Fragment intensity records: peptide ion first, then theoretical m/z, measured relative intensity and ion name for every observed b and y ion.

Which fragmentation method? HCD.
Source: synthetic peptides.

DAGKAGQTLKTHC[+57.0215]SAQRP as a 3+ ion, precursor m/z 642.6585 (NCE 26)
187.071	6	b2
372.188	9	b4
428.198	10	y7 2+
443.225	17	b5
478.722	10	y8 2+
536.293	8	b11 2+
558.299	7	y5
599.311	10	y10 2+
604.823	12	b12 2+
684.838	7	b13 2+
718.330	18	y6
742.375	50	y13 2+
777.894	100	y14 2+
855.389	12	y7
870.452	18	y16 2+
956.437	11	y8

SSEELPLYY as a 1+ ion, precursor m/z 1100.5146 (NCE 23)
175.071	1	b2
304.114	1	b3
345.145	7	y2
433.157	6	b4
458.229	1	y3
546.241	14	b5
555.281	100	y4
643.293	6	b6
668.365	6	y5
756.377	12	b7
797.408	1	y6
919.441	25	b8
926.451	1	y7

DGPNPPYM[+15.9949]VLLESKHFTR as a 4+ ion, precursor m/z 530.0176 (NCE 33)
173.056	8	b2
175.119	46	y1
276.167	7	y2
280.651	18	y4 2+
384.151	16	b4
388.214	18	y6 2+
423.235	26	y3
452.735	20	y7 2+
481.204	5	b5
509.277	74	y8 2+
546.289	14	y13 3+
560.294	46	y4
565.819	60	y9 2+
578.640	100	y14 3+
615.354	47	y10 2+
688.389	10	y5
688.871	21	y11 2+
741.320	12	b7
770.403	14	y12 2+
775.421	18	y6
818.929	13	y13 2+
867.456	9	y14 2+
904.464	20	y7
1017.548	10	y8

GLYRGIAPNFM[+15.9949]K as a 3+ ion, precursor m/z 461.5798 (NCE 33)
147.113	19	y1
171.113	16	b2
294.148	35	y2
326.660	94	y5 2+
330.695	1	b6 2+
334.176	1	b3
362.178	6	y6 2+
441.217	40	y3
490.277	26	b4
525.282	1	y9 2+
545.296	1	b10 2+
547.299	37	b5
555.260	51	y4
606.813	33	y10 2+
652.312	100	y5
660.383	78	b6
723.349	15	y6
731.420	84	b7
893.455	1	y8
942.516	2	b9

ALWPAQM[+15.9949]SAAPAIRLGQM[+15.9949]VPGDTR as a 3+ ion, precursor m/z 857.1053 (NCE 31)
175.119	4	y1
185.128	8	b2
276.167	100	y2
371.208	8	b3
391.194	1	y3
468.261	4	b4
539.298	1	b5
545.268	6	y5
545.271	6	y10 2+
623.322	1	y11 2+
644.336	2	y6
667.356	1	b6
679.864	1	y12 2+
763.909	20	y14 2+
799.428	9	y15 2+
814.392	1	b7
825.943	1	b16 2+
834.946	8	y16 2+
878.462	15	y17 2+
951.980	8	y18 2+
963.490	4	b18 2+
1016.009	3	y19 2+
1043.498	1	b10
1051.528	4	y20 2+
1100.054	13	y21 2+
1324.672	1	b13
1480.773	1	b14

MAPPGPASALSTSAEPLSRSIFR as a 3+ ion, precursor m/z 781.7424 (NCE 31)
175.119	10	y1
203.085	10	b2
300.138	5	b3
488.290	26	y8 2+
682.370	89	y12 2+
725.886	15	y13 2+
765.437	2	y6
817.947	14	y15 2+
861.463	18	y16 2+
896.981	12	y17 2+
945.508	24	y18 2+
974.018	41	y19 2+
975.573	4	y8
1022.545	100	y20 2+
1071.071	28	y21 2+
1106.590	3	y22 2+

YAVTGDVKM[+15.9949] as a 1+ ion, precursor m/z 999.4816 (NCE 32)
166.053	12	y1
235.108	55	b2
294.148	89	y2
334.176	36	b3
393.217	49	y3
435.224	21	b4
492.245	6	b5
565.265	24	y5
607.272	100	b6
666.313	35	y6
706.341	35	b7
765.381	12	y7
834.436	8	b8

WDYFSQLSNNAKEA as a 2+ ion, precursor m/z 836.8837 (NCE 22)
219.098	16	y2
302.114	69	b2
347.193	60	y3
418.230	25	y4
465.177	42	b3
612.245	35	b4
646.315	19	y6
686.331	50	y12 2+
733.348	83	y7
792.360	100	b13 2+
846.432	49	y8
940.420	44	b7
974.490	42	y9
1061.522	90	y10
1208.591	53	y11
1371.654	29	y12

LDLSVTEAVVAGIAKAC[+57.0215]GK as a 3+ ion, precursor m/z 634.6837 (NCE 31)
147.113	10	y1
204.134	7	y2
229.118	71	b2
342.202	17	b3
364.165	10	y3
402.723	2	y8 2+
429.234	11	b4
435.202	15	y4
438.242	7	y9 2+
487.776	12	y10 2+
528.303	2	b5
537.310	11	y11 2+
563.297	15	y5
572.829	23	y12 2+
629.350	7	b6
634.334	68	y6
637.350	25	y13 2+
687.874	100	y14 2+
737.408	51	y15 2+
747.418	14	y7
758.393	2	b7
780.924	83	y16 2+
804.440	63	y8
829.430	11	b8
837.466	49	y17 2+
875.477	76	y9
894.980	26	y18 2+
928.499	2	b9
974.545	61	y10
1073.614	17	y11
1144.651	15	y12
1273.693	5	y13
1374.741	6	y14

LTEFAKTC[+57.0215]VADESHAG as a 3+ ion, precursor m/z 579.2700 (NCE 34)
147.076	17	y2
186.087	17	y4 2+
215.139	100	b2
284.135	69	y3
371.167	45	y4
500.210	41	y5
587.761	35	y11 2+
615.237	61	y6
623.280	48	y12 2+
686.274	90	y7
696.814	86	y13 2+
811.859	38	y15 2+
945.373	22	y9
1046.421	76	y10
1174.516	35	y11

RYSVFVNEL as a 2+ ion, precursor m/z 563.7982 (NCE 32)
132.102	15	y1
261.145	3	y2
320.172	1	b2
327.174	1	b5 2+
375.187	3	y3
376.708	2	b6 2+
407.204	3	b3
498.251	9	b8 2+
506.272	38	b4
653.341	100	b5
752.409	57	b6
866.452	61	b7
995.495	24	b8

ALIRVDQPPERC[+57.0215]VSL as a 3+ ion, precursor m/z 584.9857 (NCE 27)
132.102	58	y1
185.128	20	b2
219.134	58	y2
298.213	5	b3
398.737	13	b7 2+
447.264	3	b8 2+
479.245	83	y8 2+
638.362	6	b11 2+
668.409	34	b6
718.377	48	b12 2+
763.377	5	y6
767.912	100	b13 2+
784.914	21	y13 2+
796.468	89	b7
811.428	94	b14 2+
860.429	38	y7
957.482	21	y8

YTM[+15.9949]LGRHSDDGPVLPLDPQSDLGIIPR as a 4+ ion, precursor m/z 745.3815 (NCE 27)
175.119	5	y1
272.172	24	y2
334.726	2	y6 2+
385.256	20	y3
412.154	1	b3
498.340	10	y4
499.785	1	y9 2+
548.311	94	y10 2+
552.600	1	b15 3+
555.361	58	y5
582.259	1	b5
596.756	3	b10 2+
605.825	5	y11 2+
625.267	6	b11 2+
660.988	2	b18 3+
668.445	15	y6
673.793	5	b12 2+
710.893	7	y13 2+
723.328	54	b13 2+
732.685	2	b20 3+
779.870	100	b14 2+
783.472	13	y7
827.729	1	b23 3+
828.396	6	b15 2+
870.504	30	y8
884.938	12	b16 2+
942.451	59	b17 2+
990.978	2	b18 2+
998.563	5	y9
1055.007	3	b19 2+
1095.616	13	y10
1156.037	5	b21 2+
1192.505	2	b10
1210.643	3	y11
1241.089	2	b23 2+
1445.648	2	b13
1558.732	3	b14

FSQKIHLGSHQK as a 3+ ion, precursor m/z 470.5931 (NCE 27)
147.113	9	y1
235.108	16	b2
275.171	6	y2
335.188	10	y6 2+
371.206	13	b6 2+
403.717	9	y7 2+
412.230	3	y3
427.748	8	b7 2+
460.259	6	y8 2+
491.261	2	b4
499.262	3	y4
524.307	21	y9 2+
556.284	35	y5
568.304	13	b10 2+
588.336	26	y10 2+
604.345	5	b5
631.852	100	y11 2+
669.368	20	y6
741.404	10	b6
806.427	14	y7
919.511	6	y8